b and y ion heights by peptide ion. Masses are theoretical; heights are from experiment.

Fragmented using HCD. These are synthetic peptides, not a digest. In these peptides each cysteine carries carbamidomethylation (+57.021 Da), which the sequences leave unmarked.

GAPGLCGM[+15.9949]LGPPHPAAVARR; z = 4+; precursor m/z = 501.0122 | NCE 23
129.066 7 b2
175.119 1 y1
215.138 1 y6^3+
226.119 1 b3
283.140 5 b4
357.877 35 y10^3+
370.730 10 y7^2+
376.884 8 y11^3+
396.224 10 b5
414.579 3 y12^3+
439.259 5 y8^2+
463.591 2 y13^3+
482.598 2 y14^3+
487.786 41 y9^2+
535.942 32 y15^3+
536.312 100 y10^2+
556.255 2 b6
564.823 47 y11^2+
573.636 7 y16^3+
592.643 16 y17^3+
621.365 23 y12^2+
624.994 89 y18^3+
694.883 2 y13^2+
723.393 8 y14^2+
740.453 1 y7
760.312 2 b8
930.417 4 b10

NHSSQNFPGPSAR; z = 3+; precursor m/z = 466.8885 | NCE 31
175.119 6 y1
215.624 4 y4^2+
246.156 1 y2
252.109 13 b2
277.620 1 b5^2+
292.661 18 y6^2+
333.188 2 y3
334.641 3 b6^2+
339.141 5 b3
366.195 1 y7^2+
426.173 6 b4
430.241 13 y4
487.262 26 y5
554.232 15 b5
584.315 100 y6
668.275 36 b6
731.383 2 y7
815.343 4 b7
845.426 1 y8

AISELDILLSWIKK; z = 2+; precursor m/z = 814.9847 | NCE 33
147.113 67 y1
185.128 53 b2
275.208 48 y2
401.203 43 b4
629.314 26 b6
661.403 84 y5
722.924 65 y12^2+
742.398 33 b7
774.487 91 y6
887.571 52 y7
1000.655 42 y8
1115.682 77 y9
1228.766 32 y10
1357.809 23 y11
1444.841 100 y12

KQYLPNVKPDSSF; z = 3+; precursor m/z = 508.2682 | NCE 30
166.086 100 y1
253.118 14 y2
257.161 3 b2
315.684 2 b5^2+
372.706 1 b6^2+
420.224 9 b3
422.240 2 b7^2+
495.748 3 y9^2+
533.308 43 b4
552.230 6 y5
592.327 6 b10^2+
630.361 1 b5
635.843 4 b11^2+
679.359 9 b12^2+
680.325 8 y6
697.851 2 y12^2+
744.404 9 b6
779.393 4 y7
843.472 16 b7
893.436 2 y8
971.567 4 b8

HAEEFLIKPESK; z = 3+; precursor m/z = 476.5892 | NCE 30
147.113 22 y1
209.103 26 b2
234.145 64 y2
294.671 6 y5^2+
338.146 7 b3
351.213 6 y6^2+
363.187 4 y3
364.174 5 b6^2+
407.755 5 y7^2+
460.240 100 y4
467.188 44 b4
481.289 7 y8^2+
533.290 9 b9^2+
545.811 4 y9^2+
588.335 43 y5
597.811 23 b10^2+
610.332 10 y10^2+
614.257 74 b5
641.327 4 b11^2+
645.851 14 y11^2+
701.419 34 y6
727.341 69 b6
814.503 7 y7
840.425 32 b7
961.572 3 y8
1090.614 3 y9

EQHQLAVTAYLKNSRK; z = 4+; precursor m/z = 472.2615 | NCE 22
147.113 3 y1
249.161 1 y6^3+
252.648 1 y4^2+
262.117 1 b4^2+
316.696 1 y5^2+
318.659 4 b5^2+
327.194 2 y8^3+
354.177 6 b6^2+
360.877 12 y9^3+
373.238 2 y6^2+
393.900 10 y10^3+
395.167 1 b3
403.711 2 b7^2+
417.579 2 y11^3+
454.235 3 b8^2+
454.769 12 y7^2+
455.273 5 y12^3+
490.288 23 y8^2+
504.289 4 y4
523.226 2 b4
540.812 100 y9^2+
543.646 6 y14^3+
586.332 2 y15^3+
590.346 86 y10^2+
625.864 25 y11^2+
632.384 2 y5
636.310 2 b5
682.406 1 y12^2+
707.347 5 b6
745.468 1 y6
806.416 1 b7

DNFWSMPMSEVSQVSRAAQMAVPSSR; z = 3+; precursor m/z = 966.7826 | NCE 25
175.119 1 y1
230.077 26 b2
377.146 24 b3
446.236 4 y4
545.304 2 y5
563.225 7 b4
616.341 1 y6
630.828 2 y12^2+
650.257 7 b5
680.362 2 y13^2+
781.297 3 b6
787.907 2 y15^2+
837.441 3 y16^2+
875.440 2 y8
901.963 2 y17^2+
945.479 6 y18^2+
946.477 2 y9
1010.999 3 y19^2+
1059.525 100 y20^2+
1125.045 20 y21^2+
1168.561 43 y22^2+
1261.601 19 y23^2+
1335.135 2 y24^2+

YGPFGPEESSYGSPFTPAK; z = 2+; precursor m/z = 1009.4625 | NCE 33
147.113 15 y1
218.150 8 y2
221.092 5 b2
315.203 100 y3
318.145 18 b3
416.250 22 y4
465.213 4 b4
522.235 14 b5
563.319 2 y5
619.287 1 b6
660.372 58 y6
747.404 11 y7
748.849 10 y14^2+
777.360 7 y15^2+
804.425 26 y8
877.373 6 b8
899.420 38 y17^2+
927.931 11 y18^2+
964.405 1 b9
967.488 18 y9
1051.437 2 b10
1054.520 17 y10
1141.552 33 y11
1270.595 17 y12
1358.554 2 b13
1399.638 5 y13
1496.690 33 y14
1553.712 23 y15
1700.780 1 y16